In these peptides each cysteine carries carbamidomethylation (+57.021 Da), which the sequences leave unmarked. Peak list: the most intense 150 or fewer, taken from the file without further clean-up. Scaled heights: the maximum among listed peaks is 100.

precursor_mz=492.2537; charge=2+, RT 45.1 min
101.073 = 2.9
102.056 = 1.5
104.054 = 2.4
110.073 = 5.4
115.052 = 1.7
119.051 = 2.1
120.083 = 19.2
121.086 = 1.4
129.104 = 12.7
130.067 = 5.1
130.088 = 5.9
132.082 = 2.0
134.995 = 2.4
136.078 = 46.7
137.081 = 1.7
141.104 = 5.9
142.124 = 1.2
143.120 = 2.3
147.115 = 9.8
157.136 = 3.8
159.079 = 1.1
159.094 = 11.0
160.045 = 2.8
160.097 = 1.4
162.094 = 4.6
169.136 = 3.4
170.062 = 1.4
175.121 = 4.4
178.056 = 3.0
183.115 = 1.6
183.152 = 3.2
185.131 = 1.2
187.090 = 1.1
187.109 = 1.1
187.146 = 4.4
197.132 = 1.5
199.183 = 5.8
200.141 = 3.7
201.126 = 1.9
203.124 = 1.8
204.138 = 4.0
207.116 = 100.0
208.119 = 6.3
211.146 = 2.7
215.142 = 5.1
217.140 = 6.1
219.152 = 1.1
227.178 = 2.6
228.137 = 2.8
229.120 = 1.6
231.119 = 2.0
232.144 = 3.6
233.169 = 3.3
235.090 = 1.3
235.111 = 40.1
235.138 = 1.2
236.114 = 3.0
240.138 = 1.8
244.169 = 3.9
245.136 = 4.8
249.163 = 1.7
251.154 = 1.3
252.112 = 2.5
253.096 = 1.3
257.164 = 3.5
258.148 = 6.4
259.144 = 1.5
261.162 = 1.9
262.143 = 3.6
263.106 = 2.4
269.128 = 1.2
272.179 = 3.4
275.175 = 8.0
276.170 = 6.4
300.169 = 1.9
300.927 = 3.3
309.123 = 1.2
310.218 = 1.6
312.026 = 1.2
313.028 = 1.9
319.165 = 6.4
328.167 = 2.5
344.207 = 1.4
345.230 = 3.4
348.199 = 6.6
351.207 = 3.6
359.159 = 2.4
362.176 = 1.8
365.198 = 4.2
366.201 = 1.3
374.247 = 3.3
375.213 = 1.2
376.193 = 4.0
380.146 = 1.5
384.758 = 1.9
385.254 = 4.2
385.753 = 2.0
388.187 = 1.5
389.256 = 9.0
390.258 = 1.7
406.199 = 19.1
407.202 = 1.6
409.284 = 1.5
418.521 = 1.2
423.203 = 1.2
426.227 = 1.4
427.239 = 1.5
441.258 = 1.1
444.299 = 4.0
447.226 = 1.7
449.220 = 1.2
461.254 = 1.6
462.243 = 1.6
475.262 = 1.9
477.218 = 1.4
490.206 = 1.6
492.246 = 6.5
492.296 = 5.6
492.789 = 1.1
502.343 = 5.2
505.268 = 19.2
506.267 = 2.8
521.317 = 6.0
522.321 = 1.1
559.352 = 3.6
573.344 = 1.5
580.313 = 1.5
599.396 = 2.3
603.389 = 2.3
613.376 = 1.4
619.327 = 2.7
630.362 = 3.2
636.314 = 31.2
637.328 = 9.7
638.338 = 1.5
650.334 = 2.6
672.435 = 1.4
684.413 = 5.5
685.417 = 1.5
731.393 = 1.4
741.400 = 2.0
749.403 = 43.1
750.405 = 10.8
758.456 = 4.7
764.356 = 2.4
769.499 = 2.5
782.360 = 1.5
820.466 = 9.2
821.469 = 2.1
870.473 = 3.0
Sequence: SFLMVSGDK
Confidence: very strong, 99%
Alternatives: none close
Mods: none; Formula: C43H70N10O14S; Theoretical neutral mass: 982.4794 Da; Precursor mass error: +13.7 ppm; Cleavages seen: 7 of 8; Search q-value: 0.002; Protein match: ATP-dependent RNA helicase DbpA (dbpA, A0AAW9K190); Position in protein: 221-229; Organism: Carnobacterium maltaromaticum; Observed mass: 982.493 Da; Residues whose order the peaks leave open: S1-F2
Peak labels:
a2: 207.116
y7: 749.403
b2: 235.111
y6: 636.314
y5: 505.268
imm F: 120.083
y4: 406.199
y1-H2O: 129.104
y7 M+1: 750.405
y1: 147.115
b3: 348.199
y3: 319.165
a2 M+1: 208.119
y1-NH3: 130.088
y2: 262.143
b2 M+1: 236.114
y5 M+1: 506.267
internal-VSGD: 359.159
imm M: 104.054
y4 M+1: 407.202
y4-H2O: 388.187
y7-H2O: 731.393
imm F M+1: 121.086
internal-LMV: 344.207

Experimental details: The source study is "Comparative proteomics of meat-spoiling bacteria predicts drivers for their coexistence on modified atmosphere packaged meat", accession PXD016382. Experimental condition: material: bacterial cells; medium: meat simulation medium; time: exponential growth phase. The sample was digested using trypsin. Setup: Q Exactive HF-X, HCD.